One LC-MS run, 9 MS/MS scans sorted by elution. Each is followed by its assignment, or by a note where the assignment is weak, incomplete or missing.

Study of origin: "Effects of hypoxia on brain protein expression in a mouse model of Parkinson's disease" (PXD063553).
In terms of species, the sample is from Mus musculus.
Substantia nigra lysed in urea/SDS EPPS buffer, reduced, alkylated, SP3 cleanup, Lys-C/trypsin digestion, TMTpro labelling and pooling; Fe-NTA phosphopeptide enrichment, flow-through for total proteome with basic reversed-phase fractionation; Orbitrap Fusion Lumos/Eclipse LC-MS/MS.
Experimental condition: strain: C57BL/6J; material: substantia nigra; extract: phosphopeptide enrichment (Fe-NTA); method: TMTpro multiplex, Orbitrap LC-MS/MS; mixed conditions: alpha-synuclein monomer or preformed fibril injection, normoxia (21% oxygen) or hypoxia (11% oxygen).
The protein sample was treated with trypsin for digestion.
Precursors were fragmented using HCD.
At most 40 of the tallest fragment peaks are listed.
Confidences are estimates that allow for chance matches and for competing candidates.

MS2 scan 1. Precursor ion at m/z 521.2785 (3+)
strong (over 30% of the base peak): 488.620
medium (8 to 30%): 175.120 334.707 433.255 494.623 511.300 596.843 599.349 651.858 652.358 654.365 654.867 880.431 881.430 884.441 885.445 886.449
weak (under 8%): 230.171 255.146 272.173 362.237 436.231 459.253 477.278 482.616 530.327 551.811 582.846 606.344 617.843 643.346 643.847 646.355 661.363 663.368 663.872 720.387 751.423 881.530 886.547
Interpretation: [+304.2071]-GPAS[+79.9663]PTRPAAPR, 99%
Fragment matches:
y_1+ 175.12
y_2+ 272.17
y_5+ 511.30
y_8++ 433.26
b_1+ 362.24
b_3+ 530.33
y_2-NH3+ 255.15
y_7-NH3+ 751.42
y_11-H3PO4++ 551.81
b_4-H3PO4+ 599.35
b_7-H3PO4++ 477.28
b_10-H3PO4++ 596.84
p-H3PO4+++ 488.62

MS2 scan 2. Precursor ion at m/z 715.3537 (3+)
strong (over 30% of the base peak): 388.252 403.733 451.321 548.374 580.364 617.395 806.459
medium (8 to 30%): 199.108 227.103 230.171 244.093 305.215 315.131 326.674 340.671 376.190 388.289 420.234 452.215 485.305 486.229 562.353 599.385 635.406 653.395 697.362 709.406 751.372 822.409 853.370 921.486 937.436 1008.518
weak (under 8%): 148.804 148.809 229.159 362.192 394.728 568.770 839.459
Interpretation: [+304.2071]-T[+79.9663]PPAAN[+0.9840]QASDPEEK[+304.2071], 90%
Fragment matches:
y_1+ 451.32
y_2+ 580.36
y_3+ 709.41
y_4+ 806.46
y_4++ 403.73
y_5+ 921.49
y_6+ 1008.52
b_1+ 486.23
b_4+ 751.37
b_5+ 822.41
b_6+ 937.44
y_2-H2O+ 562.35
y_4-H2O++ 394.73
b_2-H3PO4+ 485.31
b_4-H3PO4+ 653.40
b_6-H3PO4+ 839.46
internal-PE-CO 199.11
internal-PE 227.10
internal-N[+0.9840]Q 244.09
internal-AN[+0.9840]Q 315.13
internal-PPAAN[+0.9840] 452.22
tag ion 305.22

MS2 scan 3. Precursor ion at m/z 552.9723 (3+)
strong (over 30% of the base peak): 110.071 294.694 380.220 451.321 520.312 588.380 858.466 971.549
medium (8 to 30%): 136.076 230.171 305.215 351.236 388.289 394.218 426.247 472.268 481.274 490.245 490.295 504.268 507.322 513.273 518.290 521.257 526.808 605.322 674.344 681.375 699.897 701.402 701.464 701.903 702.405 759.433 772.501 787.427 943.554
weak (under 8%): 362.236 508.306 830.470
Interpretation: [+304.2071]-GQN[+0.9840]S[+79.9663]LALHK[+304.2071], 90%
Fragment matches:
y_1+ 451.32
y_2+ 588.38
y_2++ 294.69
y_3+ 701.46
y_3++ 351.24
y_4+ 772.50
b_1+ 362.24
b_2+ 490.30
b_3+ 605.32
b_4-H3PO4+ 674.34
b_5-H3PO4+ 787.43
b_6-H3PO4+ 858.47
b_7-H3PO4+ 971.55
p-H3PO4+++ 520.31
imm H 110.07
tag ion 305.22

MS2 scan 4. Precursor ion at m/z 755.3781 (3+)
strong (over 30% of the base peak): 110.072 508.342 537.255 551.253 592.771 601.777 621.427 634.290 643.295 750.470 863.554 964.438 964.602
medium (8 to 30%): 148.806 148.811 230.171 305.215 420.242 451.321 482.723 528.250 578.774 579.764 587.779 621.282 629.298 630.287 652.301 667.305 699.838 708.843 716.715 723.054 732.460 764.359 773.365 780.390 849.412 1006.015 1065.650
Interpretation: [+304.2071]-DSC[+57.0215]IS[+79.9663]N[+0.9840]HTTIEIGK[+304.2071], 90%
Fragment matches:
y_1+ 451.32
y_2+ 508.34
y_3+ 621.43
y_4+ 750.47
y_5+ 863.55
y_6+ 964.60
y_7+ 1065.65
b_1+ 420.24
b_3+ 667.31
b_4+ 780.39
y_4-H2O+ 732.46
b_5-H3PO4+ 849.41
b_6-H3PO4+ 964.44
b_7-H3PO4++ 551.25
b_8-H3PO4++ 601.78
b_9-H3PO4++ 652.30
b_10-H3PO4++ 708.84
b_11-H3PO4++ 773.37
imm H 110.07
tag ion 305.22

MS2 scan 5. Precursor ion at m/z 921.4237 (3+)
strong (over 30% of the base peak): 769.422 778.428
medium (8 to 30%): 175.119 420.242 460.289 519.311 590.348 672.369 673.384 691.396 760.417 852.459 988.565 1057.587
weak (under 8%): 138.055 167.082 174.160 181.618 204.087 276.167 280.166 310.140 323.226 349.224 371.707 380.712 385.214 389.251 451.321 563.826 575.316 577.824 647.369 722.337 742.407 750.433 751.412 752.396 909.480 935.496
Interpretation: [+304.2071]-DVATSPIS[+79.9663]PTEN[+0.9840]NT[+79.9663]TPPDALTR, 30%; or [+304.2071]-DVATSPIS[+79.9663]PTENN[+0.9840]T[+79.9663]TPPDALTR, 30%; or [+304.2071]-DVATSPIS[+79.9663]PTENNTT[+79.9663]PPDALTR picked at isotope +1, 25%
Fragment matches for the first candidate:
y_1+ 175.12
y_2+ 276.17
y_3+ 389.25
y_4+ 460.29
y_5+ 575.32
y_6+ 672.37
y_7+ 769.42
y_7++ 385.21
b_1+ 420.24
b_2+ 519.31
b_3+ 590.35
b_4+ 691.40
b_5+ 778.43
b_7+ 988.57
y_7-H2O+ 751.41
y_7-NH3+ 752.40
y_8-H2O+ 852.46
b_4-H2O+ 673.38
b_5-H2O+ 760.42
b_8-H3PO4+ 1057.59
a_5+ 750.43
internal-PPD 310.14

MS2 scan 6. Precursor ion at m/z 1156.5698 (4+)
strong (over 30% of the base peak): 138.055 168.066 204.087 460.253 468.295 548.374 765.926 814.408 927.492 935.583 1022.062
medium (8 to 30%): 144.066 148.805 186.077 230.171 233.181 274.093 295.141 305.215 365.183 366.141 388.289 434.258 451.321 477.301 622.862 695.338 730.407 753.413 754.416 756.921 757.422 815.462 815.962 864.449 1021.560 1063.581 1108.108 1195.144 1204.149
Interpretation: [+304.2071]-EK[+304.2071]S[+79.9663]PPDQSAVPNT[+79.9663]PPST[+79.9663]PVK[+304.2071]LEEDLPQEPTSR, 50%; or [+304.2071]-EK[+304.2071]S[+79.9663]PPDQSAVPNT[+79.9663]PPS[+79.9663]TPVK[+304.2071]LEEDLPQEPTSR, 20%; or [+304.2071]-EK[+304.2071]S[+79.9663]PPDQSAVPNTPPS[+79.9663]T[+79.9663]PVK[+304.2071]LEEDLPQEPTSR, 20%
Fragment matches for the first candidate:
y_4+ 460.25
y_7+ 814.41
y_8+ 927.49
y_15++ 1021.56
b_1+ 434.26
b_10++ 864.45
b_3-H3PO4+ 935.58
b_3-H3PO4++ 468.30
b_6-H3PO4++ 622.86
b_8-H3PO4++ 730.41
b_9-H3PO4++ 765.93
b_10-H3PO4++ 815.46
tag ion 305.22
b_10-H3PO4++ isotope 815.96
y_15++ isotope 1022.06

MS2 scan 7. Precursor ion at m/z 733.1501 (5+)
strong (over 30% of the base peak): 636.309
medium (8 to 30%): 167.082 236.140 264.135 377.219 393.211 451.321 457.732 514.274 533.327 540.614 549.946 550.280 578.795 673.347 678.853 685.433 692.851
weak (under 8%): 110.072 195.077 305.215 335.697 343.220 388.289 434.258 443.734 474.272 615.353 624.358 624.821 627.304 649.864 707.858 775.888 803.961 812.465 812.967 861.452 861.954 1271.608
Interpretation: [+304.2071]-EVHDELEDLPS[+79.9663]PPPPLS[+79.9663]PPPTTS[+79.9663]PHK[+304.2071], 75%; or [+304.2071]-EVHDELEDLPS[+79.9663]PPPPLS[+79.9663]PPPTT[+79.9663]SPHK[+304.2071], 10%; or [+304.2071]-EVHDELEDLPS[+79.9663]PPPPLS[+79.9663]PPPT[+79.9663]TSPHK[+304.2071], 10%
Fragment matches for the first candidate:
y_1+ 451.32
y_3+ 685.43
y_3++ 343.22
y_8++ 624.82
y_9++ 673.35
b_1+ 434.26
b_2+ 533.33
b_3++ 335.70
b_4++ 393.21
b_5++ 457.73
b_6++ 514.27
b_7++ 578.80
b_8+ 1271.61
b_8++ 636.31
b_9++ 692.85
y_9-H3PO4++ 624.36
y_10-H3PO4++ 707.86
y_13-H3PO4++ 861.45
b_8-H2O++ 627.30
b_11-H3PO4++ 775.89
imm H 110.07
tag ion 305.22
y_13-H3PO4++ isotope 861.95

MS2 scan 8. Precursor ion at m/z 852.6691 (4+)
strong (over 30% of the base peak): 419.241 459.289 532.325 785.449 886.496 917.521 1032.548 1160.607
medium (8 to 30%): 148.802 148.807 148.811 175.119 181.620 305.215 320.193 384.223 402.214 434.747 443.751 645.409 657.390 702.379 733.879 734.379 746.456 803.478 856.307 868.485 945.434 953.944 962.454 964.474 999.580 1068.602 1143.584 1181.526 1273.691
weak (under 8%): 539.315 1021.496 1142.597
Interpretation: [+304.2071]-PGPTQTLS[+79.9663]PN[+0.9840]GENNNDIIQDNGTIIPFR, 80%
Fragment matches:
y_1+ 175.12
y_3+ 419.24
y_4+ 532.33
y_5+ 645.41
y_6+ 746.46
y_7+ 803.48
y_8+ 917.52
y_9+ 1032.55
y_10+ 1160.61
y_11+ 1273.69
b_2+ 459.29
b_4+ 657.39
b_5+ 785.45
b_6+ 886.50
b_7+ 999.58
y_3-NH3+ 402.21
y_10-H2O+ 1142.60
y_10-NH3+ 1143.58
b_6-H2O+ 868.49
b_8-H3PO4+ 1068.60
tag ion 305.22

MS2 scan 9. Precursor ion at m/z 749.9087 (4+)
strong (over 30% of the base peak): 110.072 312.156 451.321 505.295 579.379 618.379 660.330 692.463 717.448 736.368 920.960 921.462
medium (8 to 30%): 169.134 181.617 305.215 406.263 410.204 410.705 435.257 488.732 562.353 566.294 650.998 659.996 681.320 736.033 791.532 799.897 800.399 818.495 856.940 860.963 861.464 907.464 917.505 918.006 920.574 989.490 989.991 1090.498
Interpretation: [+304.2071]-EAIVTSEELGQDLEHVEVLQK[+304.2071] with a sodium ion in place of a proton (+21.982 Da) (unlocalised), 90%
Fragment matches:
y_1+ 451.32
y_2+ 579.38
y_3+ 692.46
y_4+ 791.53
y_5+ 920.57
y_12++ 860.96
y_13++ 917.51
b_2+ 505.30
b_3+ 618.38
b_4+ 717.45
b_5+ 818.50
b_15++ 989.49
y_2-NH3+ 562.35
a_1+ 406.26
imm H 110.07
tag ion 305.22
y_12++ isotope 861.46
y_13++ isotope 918.01
b_15++ isotope 989.99